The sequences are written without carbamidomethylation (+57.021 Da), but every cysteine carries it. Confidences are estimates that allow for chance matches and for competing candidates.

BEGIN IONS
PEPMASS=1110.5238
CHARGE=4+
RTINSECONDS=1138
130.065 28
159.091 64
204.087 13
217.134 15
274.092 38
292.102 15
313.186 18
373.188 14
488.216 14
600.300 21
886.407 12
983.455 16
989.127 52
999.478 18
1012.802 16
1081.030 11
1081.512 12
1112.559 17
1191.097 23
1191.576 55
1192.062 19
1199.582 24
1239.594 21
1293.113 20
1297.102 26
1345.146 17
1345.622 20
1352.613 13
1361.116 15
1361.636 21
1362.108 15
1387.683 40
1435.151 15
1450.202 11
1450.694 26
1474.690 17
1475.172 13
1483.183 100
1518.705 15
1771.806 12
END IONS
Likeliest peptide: TGQEALSQTTISWAPFQDTSEYIISCHPVGTDEEPLQFR
Posterior probability: 90%
Alternative assignments: none
Mods: only the fixed ones | Formula: C195H292N50O67S | Monoisotopic mass: 4438.0700 Da | Error: -0.9 ppm | Share of listed intensity explained: 62% | Protein match: Fibronectin (FN1, P02751) | Residues: 2202-2240 | Organism: Homo sapiens | Measured neutral mass: 4438.066 Da
Assigned peaks: 1483.183 is y25++, 159.091 is imm W, 1191.576 is y10+, 989.127 is y25+++, 1387.683 is y12+, 1297.102 is y22++, 1199.582 is b12-H2O+, 600.300 is b6+, 1239.594 is y21++, 999.478 is y17++, 1474.690 is b14+, 1112.559 is b11-H2O+, 1012.802 is y26+++, 1518.705 is y26++, 1361.116 is y23++, 373.188 is int PFQ, 488.216 is int PFQD, 1352.613 is y23-NH3++, 886.407 is y15++, 1771.806 is y15+, 1081.030 is y18++

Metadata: Organism: Homo sapiens. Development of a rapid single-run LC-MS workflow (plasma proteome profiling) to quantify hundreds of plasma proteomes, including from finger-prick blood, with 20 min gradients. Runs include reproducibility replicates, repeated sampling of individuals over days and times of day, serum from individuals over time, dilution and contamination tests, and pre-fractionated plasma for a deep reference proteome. Frag. method: HCD.